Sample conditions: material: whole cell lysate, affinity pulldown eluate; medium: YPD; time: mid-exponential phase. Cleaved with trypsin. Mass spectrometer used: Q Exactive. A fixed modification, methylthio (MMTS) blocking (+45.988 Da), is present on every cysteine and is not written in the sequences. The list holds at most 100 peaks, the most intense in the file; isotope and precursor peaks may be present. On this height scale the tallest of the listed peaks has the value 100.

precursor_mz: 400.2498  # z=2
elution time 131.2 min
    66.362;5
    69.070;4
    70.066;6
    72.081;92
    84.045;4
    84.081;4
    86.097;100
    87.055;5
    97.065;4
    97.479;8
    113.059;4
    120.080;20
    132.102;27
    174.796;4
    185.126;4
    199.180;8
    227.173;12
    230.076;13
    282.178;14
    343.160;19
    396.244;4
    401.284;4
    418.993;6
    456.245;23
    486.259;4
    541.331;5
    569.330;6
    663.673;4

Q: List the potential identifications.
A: LIDNIVI
Estimated confidence: fairly confident
Runners-up: nothing close

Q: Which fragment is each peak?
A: 72.081 -> imm V | 86.097 -> imm L/I | 87.055 -> imm N | 132.102 -> y1 | 199.180 -> a2 | 227.173 -> b2 | 230.076 -> int. DN | 343.160 -> int. IDN | 456.245 -> b4 | 541.331 -> a5 | 569.330 -> b5

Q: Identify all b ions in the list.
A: b2, b4 and b5.